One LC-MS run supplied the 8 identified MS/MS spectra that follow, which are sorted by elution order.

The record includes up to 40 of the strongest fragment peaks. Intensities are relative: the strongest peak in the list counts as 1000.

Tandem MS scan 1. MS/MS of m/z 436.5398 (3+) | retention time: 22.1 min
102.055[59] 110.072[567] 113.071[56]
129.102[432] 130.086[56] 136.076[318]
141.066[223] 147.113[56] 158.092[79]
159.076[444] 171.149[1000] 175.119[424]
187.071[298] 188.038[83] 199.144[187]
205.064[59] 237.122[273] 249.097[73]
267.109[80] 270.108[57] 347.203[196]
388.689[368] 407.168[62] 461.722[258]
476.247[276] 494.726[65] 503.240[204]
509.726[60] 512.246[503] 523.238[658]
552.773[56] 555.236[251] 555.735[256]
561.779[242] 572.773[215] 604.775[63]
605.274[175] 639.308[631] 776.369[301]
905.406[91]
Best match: VVGM[+15.9949]EHYETAR
Est. probability: 0.99
Ion assignments:
175.12 → y1
347.20 → y3
476.25 → y4
639.31 → y5
776.37 → y6
388.69 → y6²⁺
905.41 → y7
555.24 → y9²⁺
604.78 → y10²⁺
199.14 → b2
158.09 → y1-NH3
523.24 → y9-CH4SO²⁺
572.77 → y10-CH4SO²⁺
171.15 → a2
205.06 → internal GM[+15.9949]
249.10 → internal EH-H2O
267.11 → internal EH
102.06 → imm(E)
110.07 → imm(H)
136.08 → imm(Y)
555.74 → y9²⁺ M+1

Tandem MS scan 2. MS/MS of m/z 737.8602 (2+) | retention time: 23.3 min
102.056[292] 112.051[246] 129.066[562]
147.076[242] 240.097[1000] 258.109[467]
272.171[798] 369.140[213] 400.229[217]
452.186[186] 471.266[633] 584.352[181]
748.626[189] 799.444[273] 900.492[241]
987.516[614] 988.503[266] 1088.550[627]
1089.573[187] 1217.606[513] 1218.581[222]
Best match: EQETSTNTLAQPR
Est. probability: 0.99
Ion assignments:
272.17 → y2
400.23 → y3
471.27 → y4
584.35 → y5
799.44 → y7
900.49 → y8
987.52 → y9
1088.55 → y10
1217.61 → y11
258.11 → b2
240.10 → b2-H2O
369.14 → b3-H2O
102.06 → a1

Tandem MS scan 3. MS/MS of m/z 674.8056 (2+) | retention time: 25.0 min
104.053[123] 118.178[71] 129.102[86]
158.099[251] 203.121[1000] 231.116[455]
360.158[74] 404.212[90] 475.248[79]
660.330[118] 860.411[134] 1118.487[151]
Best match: MVEEAEANAAADK
Est. probability: 0.99
Ion assignments:
404.21 → y4
475.25 → y5
660.33 → y7
860.41 → y9
1118.49 → y11
231.12 → b2
360.16 → b3
129.10 → y1-H2O
203.12 → a2
104.05 → imm(M)

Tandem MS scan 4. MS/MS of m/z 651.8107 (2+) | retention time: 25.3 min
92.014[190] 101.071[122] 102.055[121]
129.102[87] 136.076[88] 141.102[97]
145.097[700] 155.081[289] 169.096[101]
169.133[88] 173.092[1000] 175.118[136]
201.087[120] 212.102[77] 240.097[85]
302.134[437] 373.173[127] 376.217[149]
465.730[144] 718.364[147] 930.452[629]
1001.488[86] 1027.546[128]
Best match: TAEAPDGGLDSAAK
Est. probability: 0.90
Ion assignments:
376.22 → y4
930.45 → y10
465.73 → y10²⁺
1001.49 → y11
173.09 → b2
302.13 → b3
373.17 → b4
129.10 → y1-H2O
155.08 → b2-H2O
145.10 → a2
141.10 → internal AP-CO
169.10 → internal AP
201.09 → internal AE
102.06 → imm(E)

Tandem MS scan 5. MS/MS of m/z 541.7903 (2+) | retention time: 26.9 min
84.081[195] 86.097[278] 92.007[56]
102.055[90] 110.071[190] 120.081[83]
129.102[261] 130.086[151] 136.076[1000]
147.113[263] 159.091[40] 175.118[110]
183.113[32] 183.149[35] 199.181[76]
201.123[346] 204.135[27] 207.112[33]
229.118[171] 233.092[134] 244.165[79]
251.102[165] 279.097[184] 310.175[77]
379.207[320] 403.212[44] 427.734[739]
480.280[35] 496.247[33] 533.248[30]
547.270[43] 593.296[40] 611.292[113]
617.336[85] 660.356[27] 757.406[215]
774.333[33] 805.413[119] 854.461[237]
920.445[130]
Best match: VEPPIESSPK
Est. probability: 0.99
Ion assignments:
147.11 → y1
244.17 → y2
547.27 → y5
660.36 → y6
757.41 → y7
379.21 → y7²⁺
854.46 → y8
427.73 → y8²⁺
229.12 → b2
129.10 → y1-H2O
130.09 → y1-NH3
201.12 → a2
84.08 → imm(K-NH3)
86.10 → imm(L/I)
102.06 → imm(E)
Further peaks fit a co-eluting peptide: YDSTHGLYK [z=2] - b2 279.10, y2 310.18, y4 480.28, y5 617.34, y7 805.41, y8 920.45

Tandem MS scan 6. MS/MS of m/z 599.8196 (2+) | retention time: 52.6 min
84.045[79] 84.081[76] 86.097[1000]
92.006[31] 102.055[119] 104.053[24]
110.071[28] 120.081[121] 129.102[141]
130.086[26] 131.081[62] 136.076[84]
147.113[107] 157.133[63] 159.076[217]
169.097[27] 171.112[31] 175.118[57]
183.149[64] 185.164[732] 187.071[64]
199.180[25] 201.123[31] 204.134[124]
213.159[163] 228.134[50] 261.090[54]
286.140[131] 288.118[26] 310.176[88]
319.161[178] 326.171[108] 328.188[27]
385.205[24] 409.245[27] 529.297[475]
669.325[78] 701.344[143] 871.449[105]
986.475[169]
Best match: VIDGLGDPIDGK
Est. probability: 0.99
Ion assignments:
147.11 → y1
204.13 → y2
319.16 → y3
529.30 → y5
701.34 → y7
871.45 → y9
986.48 → y10
213.16 → b2
328.19 → b3
385.21 → b4
129.10 → y1-H2O
130.09 → y1-NH3
310.18 → b3-H2O
185.16 → a2
171.11 → internal GL
228.13 → internal GLG
286.14 → internal IDG
326.17 → internal DPI
84.08 → imm(K-NH3)
86.10 → imm(L/I)

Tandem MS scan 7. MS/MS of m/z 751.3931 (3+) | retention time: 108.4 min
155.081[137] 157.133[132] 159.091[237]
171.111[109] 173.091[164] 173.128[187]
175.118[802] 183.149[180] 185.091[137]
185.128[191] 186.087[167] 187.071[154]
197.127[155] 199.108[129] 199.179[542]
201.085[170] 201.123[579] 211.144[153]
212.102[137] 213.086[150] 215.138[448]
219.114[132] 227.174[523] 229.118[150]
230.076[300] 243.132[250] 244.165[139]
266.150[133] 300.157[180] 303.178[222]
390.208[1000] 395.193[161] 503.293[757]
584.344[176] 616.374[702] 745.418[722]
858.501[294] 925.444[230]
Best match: LLEDPPAEESAELLELLSQR
Est. probability: 0.90
Ion assignments:
175.12 → y1
303.18 → y2
390.21 → y3
503.29 → y4
616.37 → y5
745.42 → y6
858.50 → y7
227.17 → b2
199.18 → a2
173.09 → internal AE-CO
173.13 → internal LS-CO
185.09 → internal DP-CO
201.09 → internal AE
201.12 → internal LS
213.09 → internal DP
215.14 → internal LE-CO
243.13 → internal LE
266.15 → internal PPA
395.19 → internal PPAE

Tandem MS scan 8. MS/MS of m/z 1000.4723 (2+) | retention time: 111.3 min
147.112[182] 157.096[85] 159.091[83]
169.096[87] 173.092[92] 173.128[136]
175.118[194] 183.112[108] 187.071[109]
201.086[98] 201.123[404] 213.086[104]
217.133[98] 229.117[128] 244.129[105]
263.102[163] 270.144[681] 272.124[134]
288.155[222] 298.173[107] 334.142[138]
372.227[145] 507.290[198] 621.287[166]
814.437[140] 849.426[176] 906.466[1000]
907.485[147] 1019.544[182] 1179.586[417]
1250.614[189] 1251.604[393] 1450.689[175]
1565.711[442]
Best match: SSIFDAEAC[+57.0215]IGLNDNFVK
Est. probability: 0.98
Ion assignments:
147.11 → y1
507.29 → y4
906.47 → y8
1019.54 → y9
1179.59 → y10
1250.61 → y11
1450.69 → y13
1565.71 → y14
288.16 → b3
621.29 → b6
270.14 → b3-H2O
173.09 → internal AE-CO
173.13 → internal SI-CO
183.11 → internal SI-H2O
187.07 → internal DA
201.09 → internal AE
201.12 → internal SI
263.10 → internal FD
272.12 → internal AEA

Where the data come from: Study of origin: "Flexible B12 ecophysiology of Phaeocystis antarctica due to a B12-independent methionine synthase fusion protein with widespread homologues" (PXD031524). Derived from Phaeocystis antarctica. Proteolysis: trypsin. Instrument used: Q Exactive.